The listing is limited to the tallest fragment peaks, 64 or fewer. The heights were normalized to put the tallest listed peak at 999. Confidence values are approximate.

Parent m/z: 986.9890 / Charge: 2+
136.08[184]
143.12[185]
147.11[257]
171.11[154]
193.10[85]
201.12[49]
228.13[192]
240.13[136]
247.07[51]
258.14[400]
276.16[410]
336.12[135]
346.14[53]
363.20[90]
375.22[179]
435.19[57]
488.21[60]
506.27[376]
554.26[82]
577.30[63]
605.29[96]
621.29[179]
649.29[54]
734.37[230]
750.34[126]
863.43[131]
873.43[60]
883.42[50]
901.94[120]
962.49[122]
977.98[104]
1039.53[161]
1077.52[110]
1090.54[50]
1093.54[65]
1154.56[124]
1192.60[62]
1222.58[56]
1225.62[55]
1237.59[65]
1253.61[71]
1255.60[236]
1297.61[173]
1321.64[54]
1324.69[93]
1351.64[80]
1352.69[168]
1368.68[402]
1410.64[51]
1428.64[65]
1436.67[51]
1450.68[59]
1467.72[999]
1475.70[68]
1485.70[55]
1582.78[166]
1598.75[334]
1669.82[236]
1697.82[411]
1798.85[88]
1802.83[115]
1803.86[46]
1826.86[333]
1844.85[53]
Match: GIGYDVLTDRYVDMVEK
Estimated probability: 99%
Modifications: none | Formula: C87H137N21O29S | Precursor error: +1.1 ppm | Matched intensity: 81% | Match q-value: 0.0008 | Protein: Chaperonin GroEL (groL, E6MF26) | Precursor neutral mass: 1971.963 Da
Labelled peaks:
136.08[184] [imm(Y)]
143.12[185] [a2]
147.11[257] [y1]
171.11[154] [b2]
193.10[85] [n/a]
201.12[49] [n/a]
228.13[192] [b3]
240.13[136] [n/a]
247.07[51] [DM internal]
258.14[400] [y2-H2O]
276.16[410] [y2]
336.12[135] [GYD internal]
346.14[53] [VDM internal]
363.20[90] [n/a]
375.22[179] [y3]
435.19[57] [GYDV internal]
488.21[60] [b5-H2O]
506.27[376] [y4]
554.26[82] [n/a]
577.30[63] [a6]
605.29[96] [b6]
621.29[179] [y5]
649.29[54] [n/a]
734.37[230] [b13++]
750.34[126] [n/a]
863.43[131] [n/a]
873.43[60] [y14++]
883.42[50] [y7]
901.94[120] [y15++]
962.49[122] [n/a]
977.98[104] [prec-H2O++]
1039.53[161] [y8]
1077.52[110] [n/a]
1090.54[50] [b10]
1093.54[65] [n/a]
1154.56[124] [y9]
1192.60[62] [n/a]
1222.58[56] [n/a]
1225.62[55] [a11]
1237.59[65] [y10-H2O]
1253.61[71] [b11]
1255.60[236] [y10]
1297.61[173] [n/a]
1321.64[54] [n/a]
1324.69[93] [a12]
1351.64[80] [y11-NH3]
1352.69[168] [b12]
1368.68[402] [y11]
1410.64[51] [n/a]
1428.64[65] [n/a]
1436.67[51] [n/a]
1450.68[59] [b13-NH3]
1467.72[999] [b13]
1475.70[68] [n/a]
1485.70[55] [n/a]
1582.78[166] [y13]
1598.75[334] [b14]
1669.82[236] [a15]
1697.82[411] [b15]
1798.85[88] [n/a]
1802.83[115] [y15]
1803.86[46] [n/a]
1826.86[333] [b16]
1844.85[53] [n/a]

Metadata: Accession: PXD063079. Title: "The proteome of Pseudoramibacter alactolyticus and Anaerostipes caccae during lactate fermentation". Organisms in this study: Anaerostipes caccae and Pseudoramibacter alactolyticus. Sample details: material: cells; time: mid-exponential phase. Enzymatic digestion was performed using trypsin. Fragmentation: HCD; instrument: Q Exactive.